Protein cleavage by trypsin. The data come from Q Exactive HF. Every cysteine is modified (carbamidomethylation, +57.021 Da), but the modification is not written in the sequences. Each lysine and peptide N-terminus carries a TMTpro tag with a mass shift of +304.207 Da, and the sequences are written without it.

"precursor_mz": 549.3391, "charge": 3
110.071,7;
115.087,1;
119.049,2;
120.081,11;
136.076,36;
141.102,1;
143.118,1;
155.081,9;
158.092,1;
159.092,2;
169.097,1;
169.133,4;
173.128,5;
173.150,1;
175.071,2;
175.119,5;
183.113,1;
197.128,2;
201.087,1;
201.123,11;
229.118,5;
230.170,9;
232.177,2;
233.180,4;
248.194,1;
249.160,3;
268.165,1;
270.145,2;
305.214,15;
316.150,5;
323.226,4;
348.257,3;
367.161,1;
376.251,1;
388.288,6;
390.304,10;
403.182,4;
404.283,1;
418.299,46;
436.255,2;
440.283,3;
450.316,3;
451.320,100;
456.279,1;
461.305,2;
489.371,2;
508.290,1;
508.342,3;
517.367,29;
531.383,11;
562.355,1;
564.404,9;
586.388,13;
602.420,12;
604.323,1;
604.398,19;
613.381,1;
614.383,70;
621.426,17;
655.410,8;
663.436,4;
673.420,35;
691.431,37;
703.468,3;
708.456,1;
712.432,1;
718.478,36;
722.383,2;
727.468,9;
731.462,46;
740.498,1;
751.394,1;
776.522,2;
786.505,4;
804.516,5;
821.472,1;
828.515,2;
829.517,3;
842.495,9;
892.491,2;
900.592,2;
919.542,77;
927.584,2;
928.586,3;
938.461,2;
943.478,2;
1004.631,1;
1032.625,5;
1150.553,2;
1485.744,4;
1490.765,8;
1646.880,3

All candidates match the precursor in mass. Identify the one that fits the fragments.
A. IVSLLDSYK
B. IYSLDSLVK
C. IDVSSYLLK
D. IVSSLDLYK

Candidate D, IVSSLDLYK. Number of matched b and y ions: 6 for A, 2 for B, 4 for C and 11 for D.

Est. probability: 0.99
Interpreted peaks:
451.320,y1
919.542,b6
614.383,y2
418.299,b1
691.431,b4
136.076,Imm-Y
673.420,b4-H2O
517.367,b2
604.398,b3
305.214,intact tag
586.388,b3-H2O
201.123,int. SL
390.304,a1
842.495,y4
727.468,y3
229.118,int. LD
316.150,int. SLD
173.128,int. SL-CO
804.516,b5
1032.625,b7
663.436,a4
786.505,b5-H2O
403.182,int. SSLD
776.522,a5
489.371,a2
175.071,int. SS
183.113,int. SL-H2O
1004.631,a7